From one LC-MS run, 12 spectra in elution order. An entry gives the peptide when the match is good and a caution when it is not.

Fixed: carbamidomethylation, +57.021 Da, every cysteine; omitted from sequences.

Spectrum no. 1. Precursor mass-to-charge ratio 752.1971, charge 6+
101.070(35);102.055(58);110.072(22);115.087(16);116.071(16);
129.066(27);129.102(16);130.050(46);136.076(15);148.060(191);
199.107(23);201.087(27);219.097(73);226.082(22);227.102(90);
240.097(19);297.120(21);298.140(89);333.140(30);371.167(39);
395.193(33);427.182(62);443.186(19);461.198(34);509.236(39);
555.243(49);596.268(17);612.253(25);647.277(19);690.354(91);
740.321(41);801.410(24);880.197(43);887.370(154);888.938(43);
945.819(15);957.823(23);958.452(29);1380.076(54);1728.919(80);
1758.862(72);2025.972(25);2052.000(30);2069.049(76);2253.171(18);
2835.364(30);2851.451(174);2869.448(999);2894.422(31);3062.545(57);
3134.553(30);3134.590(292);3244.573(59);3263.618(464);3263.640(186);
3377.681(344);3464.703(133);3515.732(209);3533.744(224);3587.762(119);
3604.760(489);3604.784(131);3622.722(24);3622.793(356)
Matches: none found
Neutral mass: 4507.139 Da

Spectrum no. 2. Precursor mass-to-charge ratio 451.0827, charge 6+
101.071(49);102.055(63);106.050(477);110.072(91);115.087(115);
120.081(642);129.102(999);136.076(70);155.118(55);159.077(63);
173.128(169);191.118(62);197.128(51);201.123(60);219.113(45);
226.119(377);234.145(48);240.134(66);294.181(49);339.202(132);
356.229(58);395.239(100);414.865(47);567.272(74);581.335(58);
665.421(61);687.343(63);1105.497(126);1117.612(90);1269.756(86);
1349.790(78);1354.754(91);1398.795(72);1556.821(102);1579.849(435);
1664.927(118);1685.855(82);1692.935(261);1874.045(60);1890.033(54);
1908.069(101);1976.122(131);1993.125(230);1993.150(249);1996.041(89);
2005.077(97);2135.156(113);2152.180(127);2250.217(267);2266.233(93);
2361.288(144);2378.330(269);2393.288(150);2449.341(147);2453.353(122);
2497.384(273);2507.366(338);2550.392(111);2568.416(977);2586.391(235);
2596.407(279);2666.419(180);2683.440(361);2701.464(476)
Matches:
* PQIQKVKSQEREQIKSLNDKFAS (90%)
Theoretical neutral mass: 2700.4559 Da
Protein's organism: Mus musculus
Neutral mass: 2700.453 Da
Stretches of unproven order: P1-Q2, Q4-Q13, K15-S16, L17-N18, F21-A22
Peaks accounted for:
- a22, 2568.416
- immonium F, 120.081
- y1, 106.050
- precursor, 2701.464
- b13, 1579.849
- b2, 226.119
- b21-H2O, 2507.366
- b22, 2596.407
- b20, 2378.330
- b19, 2250.217
- b14, 1692.935
- y22-H2O, 2586.391
- b20-NH3, 2361.288
- b3, 339.202
- b18, 2135.156
- b16, 1908.069
- y5, 567.272
- y2-H2O, 159.077
- immonium E, 102.055
- internal-QKV, 356.229
- b16-H2O, 1890.033
- immonium Q, 101.071

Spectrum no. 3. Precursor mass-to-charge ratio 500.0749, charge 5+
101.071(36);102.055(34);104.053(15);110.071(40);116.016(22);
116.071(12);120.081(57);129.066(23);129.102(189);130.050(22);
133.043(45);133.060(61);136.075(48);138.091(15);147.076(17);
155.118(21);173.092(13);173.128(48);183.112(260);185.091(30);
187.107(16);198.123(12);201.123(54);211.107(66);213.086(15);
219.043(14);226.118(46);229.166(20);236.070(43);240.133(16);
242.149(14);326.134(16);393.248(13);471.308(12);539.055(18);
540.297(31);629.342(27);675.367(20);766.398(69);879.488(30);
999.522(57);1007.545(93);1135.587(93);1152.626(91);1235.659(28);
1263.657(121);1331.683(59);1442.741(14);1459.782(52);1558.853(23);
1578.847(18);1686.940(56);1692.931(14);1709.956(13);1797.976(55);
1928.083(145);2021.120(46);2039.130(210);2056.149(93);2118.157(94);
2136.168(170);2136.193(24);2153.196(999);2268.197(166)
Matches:
* EVDPQIQKVKSQEREQIKSLN (90%)
Theoretical neutral mass: 2495.3344 Da
Protein's organism: Mus musculus
Neutral mass: 2495.338 Da
Stretches of unproven order: E1-V2, I6-Q7, S11-L20
Peaks accounted for:
- y18, 2153.196
- y17-NH3, 2039.130
- y18-NH3, 2136.168
- y19, 2268.197
- y16, 1928.083
- y17, 2056.149
- b2-H2O, 211.107
- y1, 133.060
- y11, 1331.683
- y14, 1686.940
- y15-NH3, 1797.976
- a2, 201.123
- y12, 1459.782
- internal-PQ, 226.118
- immonium Q, 101.071
- a1, 102.055
- internal-DP-CO, 185.091
- b11-NH3, 1235.659
- y13, 1558.853
- b3-H2O, 326.134
- internal-DP, 213.086
- internal-QI, 242.149
- y12-NH3, 1442.741
- internal-PQ-CO, 198.123

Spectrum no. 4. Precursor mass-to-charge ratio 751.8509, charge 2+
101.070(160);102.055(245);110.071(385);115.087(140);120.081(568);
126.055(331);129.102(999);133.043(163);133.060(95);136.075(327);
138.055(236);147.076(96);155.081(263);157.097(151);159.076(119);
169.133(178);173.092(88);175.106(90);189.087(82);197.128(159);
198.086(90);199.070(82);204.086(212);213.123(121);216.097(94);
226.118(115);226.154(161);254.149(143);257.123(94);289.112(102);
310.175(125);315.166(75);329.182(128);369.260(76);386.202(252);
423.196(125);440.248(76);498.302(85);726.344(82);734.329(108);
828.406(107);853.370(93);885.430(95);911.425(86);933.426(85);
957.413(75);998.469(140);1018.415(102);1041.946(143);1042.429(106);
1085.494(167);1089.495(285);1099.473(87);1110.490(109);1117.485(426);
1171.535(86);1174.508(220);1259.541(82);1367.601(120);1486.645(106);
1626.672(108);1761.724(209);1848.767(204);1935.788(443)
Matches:
* VGSSSSSFRGSMGTGV (90%)
* EECRLSGEGVGPVN (5%)
Theoretical neutral mass: 1501.6831 Da
Protein's organism: Mus musculus
Neutral mass: 1501.687 Da
Stretches of unproven order: V1-G2, F8-T14, G15-V16
Peaks accounted for (first sequence):
- a2, 129.102
- immonium F, 120.081
- y11, 1085.494
- b2, 157.097
- y10, 998.469
- b15-H2O, 1367.601
- b3-H2O, 226.118
- internal-GTG, 216.097
- internal-GTG-H2O, 198.086
- y2, 175.106
- y9, 911.425
- y13, 1259.541
- y4-H2O, 315.166

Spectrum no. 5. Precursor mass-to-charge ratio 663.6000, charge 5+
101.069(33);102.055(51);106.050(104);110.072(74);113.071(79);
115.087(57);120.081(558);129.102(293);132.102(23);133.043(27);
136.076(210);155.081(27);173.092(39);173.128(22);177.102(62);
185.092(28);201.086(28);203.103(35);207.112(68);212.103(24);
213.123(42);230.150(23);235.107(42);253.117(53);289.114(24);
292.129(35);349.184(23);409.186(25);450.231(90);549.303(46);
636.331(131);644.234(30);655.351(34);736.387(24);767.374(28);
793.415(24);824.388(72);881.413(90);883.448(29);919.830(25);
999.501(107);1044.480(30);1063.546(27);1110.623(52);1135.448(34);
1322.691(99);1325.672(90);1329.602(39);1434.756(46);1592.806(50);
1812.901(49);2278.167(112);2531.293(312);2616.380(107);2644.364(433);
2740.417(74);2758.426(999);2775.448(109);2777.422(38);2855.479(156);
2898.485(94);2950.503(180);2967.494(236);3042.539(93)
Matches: no confident match
Neutral mass: 3312.964 Da

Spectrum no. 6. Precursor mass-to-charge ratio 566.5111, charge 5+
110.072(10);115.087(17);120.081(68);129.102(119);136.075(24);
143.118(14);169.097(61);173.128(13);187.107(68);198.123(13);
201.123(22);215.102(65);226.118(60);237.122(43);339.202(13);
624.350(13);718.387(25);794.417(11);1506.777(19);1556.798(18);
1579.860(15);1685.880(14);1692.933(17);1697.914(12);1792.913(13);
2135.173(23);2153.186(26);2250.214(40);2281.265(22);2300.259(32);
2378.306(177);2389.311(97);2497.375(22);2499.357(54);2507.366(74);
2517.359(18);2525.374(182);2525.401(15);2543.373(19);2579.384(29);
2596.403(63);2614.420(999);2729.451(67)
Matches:
* VDPQIQKVKSQEREQIKSLNDKFA (90%)
Theoretical neutral mass: 2827.5192 Da
Protein's organism: Mus musculus
Neutral mass: 2827.519 Da
Stretches of unproven order: I5-K9, S10-K22, F23-A24
Peaks accounted for:
- y22, 2614.420
- y20, 2389.311
- a2, 187.107
- immonium F, 120.081
- y23, 2729.451
- b2, 215.102
- y22-H2O, 2596.403
- internal-PQ, 226.118
- y21-H2O, 2499.357
- y2, 237.122
- internal-SL, 201.123
- y21, 2517.359
- internal-PQ-CO, 198.123
- internal-PQI, 339.202
- y15, 1792.913
- internal-SL-CO, 173.128

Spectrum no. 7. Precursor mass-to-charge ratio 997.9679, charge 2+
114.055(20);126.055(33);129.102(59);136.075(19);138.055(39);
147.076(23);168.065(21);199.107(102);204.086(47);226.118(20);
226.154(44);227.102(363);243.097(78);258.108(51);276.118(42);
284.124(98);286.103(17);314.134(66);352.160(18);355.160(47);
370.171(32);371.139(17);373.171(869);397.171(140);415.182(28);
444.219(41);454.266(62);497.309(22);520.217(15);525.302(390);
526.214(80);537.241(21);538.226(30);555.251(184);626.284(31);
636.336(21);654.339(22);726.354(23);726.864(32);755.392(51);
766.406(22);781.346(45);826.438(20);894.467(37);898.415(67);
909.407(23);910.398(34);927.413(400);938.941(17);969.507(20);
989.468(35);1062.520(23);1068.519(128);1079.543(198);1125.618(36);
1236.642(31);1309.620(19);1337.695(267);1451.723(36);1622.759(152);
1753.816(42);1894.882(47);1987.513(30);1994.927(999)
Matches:
* (ac)-AEATEPKEVAPGSQGQPEGA (99%)
Theoretical neutral mass: 1993.9229 Da
Protein's organism: Mus musculus
Neutral mass: 1993.921 Da
Stretches of unproven order: P6-E8, V9-A10, P11-S13, Q14-Q16, G19-A20
Peaks accounted for:
- precursor, 1994.927
- y4, 373.171
- y10, 927.413
- internal-PKEVA, 525.302
- internal-PGSQGQ, 555.251
- b16, 1622.759
- b4-H2O, 397.171
- b10, 1068.519
- internal-PEG, 284.124
- b5-H2O, 526.214
- b2, 243.097
- b8, 898.415
- b3, 314.134
- internal-PKEV, 454.266
- y3-H2O, 258.108
- y4-H2O, 355.160
- y3, 276.118
- y15, 1451.723
- y10-NH3, 910.398
- internal-PGSQ, 370.171
- b4, 415.182
- y10-H2O, 909.407
- y15(2+), 726.354
- y2, 147.076
- internal-APG, 226.118
- b1, 114.055
- b13, 1309.620

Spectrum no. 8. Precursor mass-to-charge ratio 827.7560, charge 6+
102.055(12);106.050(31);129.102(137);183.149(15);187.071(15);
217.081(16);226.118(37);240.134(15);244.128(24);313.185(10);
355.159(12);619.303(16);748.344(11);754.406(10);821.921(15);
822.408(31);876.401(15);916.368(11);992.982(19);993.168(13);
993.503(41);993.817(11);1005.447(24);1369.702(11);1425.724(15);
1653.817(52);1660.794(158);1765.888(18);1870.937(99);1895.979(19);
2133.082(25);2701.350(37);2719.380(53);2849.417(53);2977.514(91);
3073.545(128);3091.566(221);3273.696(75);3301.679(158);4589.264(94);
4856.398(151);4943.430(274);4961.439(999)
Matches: none found
Neutral mass: 4960.492 Da

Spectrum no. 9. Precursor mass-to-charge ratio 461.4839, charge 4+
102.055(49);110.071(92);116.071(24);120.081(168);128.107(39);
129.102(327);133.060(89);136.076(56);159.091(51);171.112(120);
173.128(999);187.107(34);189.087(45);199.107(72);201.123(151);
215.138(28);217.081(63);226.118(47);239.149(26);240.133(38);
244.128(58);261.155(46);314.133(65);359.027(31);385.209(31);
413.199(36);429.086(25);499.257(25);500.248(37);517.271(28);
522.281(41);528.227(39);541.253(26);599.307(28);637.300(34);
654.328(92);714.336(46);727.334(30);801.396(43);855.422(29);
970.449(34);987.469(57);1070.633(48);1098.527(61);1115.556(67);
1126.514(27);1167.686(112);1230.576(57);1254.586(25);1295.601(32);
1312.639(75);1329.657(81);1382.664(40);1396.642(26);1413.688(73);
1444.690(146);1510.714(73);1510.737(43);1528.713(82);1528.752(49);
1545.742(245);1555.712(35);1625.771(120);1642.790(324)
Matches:
* SLPTDVDKWFHQQKN (99%)
Theoretical neutral mass: 1841.9060 Da
Protein's organism: Mus musculus
Neutral mass: 1841.906 Da
Stretches of unproven order: S1-L2, V6-K8
Peaks accounted for:
- a2, 173.128
- y13, 1642.790
- y12, 1545.742
- immonium F, 120.081
- b2, 201.123
- y11, 1444.690
- internal-PT-CO, 171.112
- y13-NH3, 1625.771
- immonium H, 110.071
- y5, 654.328
- y1, 133.060
- y12-NH3, 1528.713
- y10, 1329.657
- y10-NH3, 1312.639
- internal-PT, 199.107
- internal-PTD, 314.133
- internal-TD, 217.081
- y2-NH3, 244.128
- y7, 987.469
- immonium W, 159.091
- y2, 261.155
- y11-NH3(2+), 714.336
- internal-TD-CO, 189.087
- y6, 801.396
- internal-PTDVD, 528.227
- y4-NH3, 500.248
- internal-PTDV, 413.199
- y5-NH3, 637.300
- y7-NH3, 970.449
- y4, 517.271
- internal-KWFH, 599.307
- internal-FHQQ, 541.253
- y4-H2O, 499.257

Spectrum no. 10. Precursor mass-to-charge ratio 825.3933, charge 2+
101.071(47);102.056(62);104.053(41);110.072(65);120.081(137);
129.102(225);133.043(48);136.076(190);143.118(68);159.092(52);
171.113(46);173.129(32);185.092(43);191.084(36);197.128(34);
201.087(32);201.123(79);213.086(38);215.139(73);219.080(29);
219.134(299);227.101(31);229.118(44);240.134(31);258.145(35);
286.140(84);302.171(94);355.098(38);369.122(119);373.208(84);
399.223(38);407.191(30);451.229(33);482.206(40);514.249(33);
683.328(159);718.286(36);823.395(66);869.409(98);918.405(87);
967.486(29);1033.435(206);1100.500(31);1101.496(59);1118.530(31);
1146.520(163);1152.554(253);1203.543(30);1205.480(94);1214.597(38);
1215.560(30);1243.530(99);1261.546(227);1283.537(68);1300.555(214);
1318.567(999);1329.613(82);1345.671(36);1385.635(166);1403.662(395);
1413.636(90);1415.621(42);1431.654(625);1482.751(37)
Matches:
* SMDNNRSLDLDGIIS (99%)
Theoretical neutral mass: 1648.7726 Da
Protein's organism: Mus musculus
Neutral mass: 1648.772 Da
Stretches of unproven order: S1-M2, D3-R6, S7-L8, I14-S15
Peaks accounted for:
- b12, 1318.567
- b13, 1431.654
- a13, 1403.662
- y2, 219.134
- b11, 1261.546
- b12-H2O, 1300.555
- b9, 1033.435
- b10, 1146.520
- b11-H2O, 1243.530
- b13-H2O, 1413.636
- b8, 918.405
- internal-LDG, 286.140
- y2-H2O, 201.123
- internal-GI-CO, 143.118
- internal-GI, 171.113
- internal-LD, 229.118
- immonium M, 104.053
- internal-LDGI, 399.223
- b6, 718.286
- a2, 191.084
- a10, 1118.530
- b2, 219.080

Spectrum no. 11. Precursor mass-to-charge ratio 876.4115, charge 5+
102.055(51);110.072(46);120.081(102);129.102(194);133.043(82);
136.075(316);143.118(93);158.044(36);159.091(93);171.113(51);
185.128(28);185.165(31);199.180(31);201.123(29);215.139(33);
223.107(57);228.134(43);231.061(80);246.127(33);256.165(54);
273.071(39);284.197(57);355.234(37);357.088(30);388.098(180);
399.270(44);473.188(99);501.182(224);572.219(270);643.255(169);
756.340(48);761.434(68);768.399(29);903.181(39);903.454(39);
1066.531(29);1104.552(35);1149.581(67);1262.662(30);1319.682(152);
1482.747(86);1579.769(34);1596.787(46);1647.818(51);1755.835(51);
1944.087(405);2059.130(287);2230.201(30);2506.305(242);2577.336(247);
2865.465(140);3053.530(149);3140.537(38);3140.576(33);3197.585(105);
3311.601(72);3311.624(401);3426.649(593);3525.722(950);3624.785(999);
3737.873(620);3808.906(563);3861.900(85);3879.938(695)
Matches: no reliable match
Neutral mass: 4377.021 Da

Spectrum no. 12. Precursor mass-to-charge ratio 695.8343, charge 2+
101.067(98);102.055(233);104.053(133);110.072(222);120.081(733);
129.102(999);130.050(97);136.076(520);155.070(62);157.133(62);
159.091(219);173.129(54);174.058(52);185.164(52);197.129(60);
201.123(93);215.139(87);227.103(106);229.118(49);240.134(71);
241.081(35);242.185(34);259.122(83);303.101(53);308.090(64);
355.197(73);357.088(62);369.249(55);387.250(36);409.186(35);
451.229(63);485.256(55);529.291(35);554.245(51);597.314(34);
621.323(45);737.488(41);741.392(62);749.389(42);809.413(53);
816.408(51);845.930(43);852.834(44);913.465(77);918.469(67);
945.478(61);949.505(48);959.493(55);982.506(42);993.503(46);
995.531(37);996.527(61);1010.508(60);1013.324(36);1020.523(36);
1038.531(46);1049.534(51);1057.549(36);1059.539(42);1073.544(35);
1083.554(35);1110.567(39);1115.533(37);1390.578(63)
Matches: none found
Neutral mass: 1389.654 Da

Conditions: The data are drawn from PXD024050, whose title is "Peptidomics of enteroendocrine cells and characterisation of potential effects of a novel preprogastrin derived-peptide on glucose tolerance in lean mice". Source organism: Mus musculus. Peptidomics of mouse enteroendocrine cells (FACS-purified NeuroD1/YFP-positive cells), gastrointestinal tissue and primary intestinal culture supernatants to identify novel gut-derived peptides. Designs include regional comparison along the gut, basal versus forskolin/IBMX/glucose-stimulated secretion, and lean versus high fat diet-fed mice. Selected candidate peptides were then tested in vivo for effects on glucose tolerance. Which protease was used? None; the peptides were measured undigested. Instrument: Q Exactive.